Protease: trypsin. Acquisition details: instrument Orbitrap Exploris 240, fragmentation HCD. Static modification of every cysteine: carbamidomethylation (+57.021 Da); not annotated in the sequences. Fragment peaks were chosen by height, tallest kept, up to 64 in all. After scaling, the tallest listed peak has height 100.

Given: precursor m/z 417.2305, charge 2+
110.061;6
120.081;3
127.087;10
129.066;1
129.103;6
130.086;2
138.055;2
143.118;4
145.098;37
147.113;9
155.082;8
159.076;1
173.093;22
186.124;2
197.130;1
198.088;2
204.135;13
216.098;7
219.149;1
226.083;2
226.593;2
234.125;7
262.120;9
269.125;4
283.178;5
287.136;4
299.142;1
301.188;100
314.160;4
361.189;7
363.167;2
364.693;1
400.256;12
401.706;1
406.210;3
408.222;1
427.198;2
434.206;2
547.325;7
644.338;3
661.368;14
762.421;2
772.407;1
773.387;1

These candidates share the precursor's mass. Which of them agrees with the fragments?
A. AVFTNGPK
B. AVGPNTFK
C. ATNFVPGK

ATNFVPGK, option C. In terms of matched b and y ions, the counts are 3 for A, 2 for B and 10 for C.

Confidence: very strong
Assigned peaks:
| m/z | ion |
|---|---|
| 147.113 | y1 |
| 204.135 | y2 |
| 301.188 | y3 |
| 400.256 | y4 |
| 547.325 | y5 |
| 661.368 | y6 |
| 762.421 | y7 |
| 173.093 | b2 |
| 287.136 | b3 |
| 434.206 | b4 |
| 129.103 | y1-H2O |
| 130.086 | y1-NH3 |
| 186.124 | y2-H2O |
| 283.178 | y3-H2O |
| 644.338 | y6-NH3 |
| 155.082 | b2-H2O |
| 269.125 | b3-H2O |
| 145.098 | a2 |
| 406.210 | a4 |
| 408.222 | parent-H2O²⁺ |
| 197.130 | int(VP) |
| 198.088 | int(TN-H2O) |
| 216.098 | int(TN) |
| 234.125 | int(NF-CO) |
| 262.120 | int(NF) |
| 361.189 | int(NFV) |
| 363.167 | int(TNF) |
| 120.081 | imm. F |